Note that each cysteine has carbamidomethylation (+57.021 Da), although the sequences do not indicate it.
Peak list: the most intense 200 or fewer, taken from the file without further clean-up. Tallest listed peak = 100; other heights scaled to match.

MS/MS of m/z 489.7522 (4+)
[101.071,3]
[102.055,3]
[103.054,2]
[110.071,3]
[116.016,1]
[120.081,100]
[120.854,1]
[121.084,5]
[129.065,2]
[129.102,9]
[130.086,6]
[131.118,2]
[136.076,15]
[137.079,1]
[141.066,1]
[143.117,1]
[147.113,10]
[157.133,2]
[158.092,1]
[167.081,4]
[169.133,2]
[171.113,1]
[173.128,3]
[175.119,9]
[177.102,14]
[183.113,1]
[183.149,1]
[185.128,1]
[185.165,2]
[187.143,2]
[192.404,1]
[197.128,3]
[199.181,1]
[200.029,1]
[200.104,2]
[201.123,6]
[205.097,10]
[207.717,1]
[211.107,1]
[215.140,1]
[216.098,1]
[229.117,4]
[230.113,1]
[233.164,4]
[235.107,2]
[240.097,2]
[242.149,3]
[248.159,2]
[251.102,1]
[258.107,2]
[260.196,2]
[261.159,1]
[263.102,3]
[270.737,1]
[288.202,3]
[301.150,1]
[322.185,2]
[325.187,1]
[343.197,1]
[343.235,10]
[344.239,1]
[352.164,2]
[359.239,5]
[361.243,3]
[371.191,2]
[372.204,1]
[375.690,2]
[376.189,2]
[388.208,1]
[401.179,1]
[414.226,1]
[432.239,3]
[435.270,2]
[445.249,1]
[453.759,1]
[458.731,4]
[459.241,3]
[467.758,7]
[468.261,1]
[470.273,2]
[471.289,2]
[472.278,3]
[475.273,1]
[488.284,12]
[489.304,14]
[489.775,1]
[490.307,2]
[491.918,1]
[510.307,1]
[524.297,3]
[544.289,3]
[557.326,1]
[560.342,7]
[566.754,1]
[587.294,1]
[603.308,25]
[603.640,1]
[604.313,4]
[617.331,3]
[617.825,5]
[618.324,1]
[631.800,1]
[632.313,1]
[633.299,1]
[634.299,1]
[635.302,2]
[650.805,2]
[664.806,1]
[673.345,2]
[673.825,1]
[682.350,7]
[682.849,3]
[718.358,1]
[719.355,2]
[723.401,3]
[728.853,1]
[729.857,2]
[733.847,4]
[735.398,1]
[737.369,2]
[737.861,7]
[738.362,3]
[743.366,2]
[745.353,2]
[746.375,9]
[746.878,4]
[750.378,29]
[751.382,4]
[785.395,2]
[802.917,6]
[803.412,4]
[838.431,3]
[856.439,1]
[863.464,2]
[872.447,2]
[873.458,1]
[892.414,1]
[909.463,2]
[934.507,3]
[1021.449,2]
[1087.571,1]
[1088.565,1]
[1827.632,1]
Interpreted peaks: 147.113 y1+, 343.235 y3+, 372.204 y6++, 872.447 y7+, 1087.571 y9+, 544.289 y9++, 617.825 y10++, 682.350 y11++, 746.375 y12++, 802.917 y13++, 205.097 b2+, 352.164 b3+, 129.102 y1-H2O+, 130.086 y1-NH3+, 673.345 y11-H2O++, 737.369 y12-H2O++, 737.861 y12-NH3++, 177.102 a2+, 169.133 PV-CO internal, 197.128 PV internal, 230.113 QE-CO internal, 233.164 FL-CO internal, 235.107 FS internal, 240.097 QE-H2O internal, 242.149 LQ internal, 258.107 QE internal, 261.159 FL internal, 371.191 LQE internal, 401.179 ERD internal, 101.071 imm Q, 102.055 imm E, 120.081 imm F, 121.084 imm F M+1, 344.239 y3+ M+1, 618.324 y10++ M+1, 682.849 y11++ M+1, 738.362 y12-NH3++ M+1, 746.878 y12++ M+1, 803.412 y13++ M+1, 873.458 y7+ M+1
Shortlist:
* FGFLQEFSKEERDPVK | secure, 99%
Monoisotopic mass: 1954.9789 Da
Mass error: +0.4 ppm
Explained intensity: 46%
Cleavages seen: 10 of 15
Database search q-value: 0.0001
Protein: Contactin-2 (Cntn2, Q61330)
Residues: 131-146
Apparently also in the isolation window: KHQVLEQALADYAQTIK/4 at m/z 489.77, with 260.196 y2+, 361.243 y3+, 489.304 y4+, 560.342 y5+, 723.401 y6+, 838.431 y7+, 909.463 y8+, 934.507 b8+

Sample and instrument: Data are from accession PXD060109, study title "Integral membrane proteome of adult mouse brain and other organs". Source species: Mus musculus. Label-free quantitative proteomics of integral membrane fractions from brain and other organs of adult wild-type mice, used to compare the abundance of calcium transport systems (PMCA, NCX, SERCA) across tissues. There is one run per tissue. The proteins were cleaved with trypsin.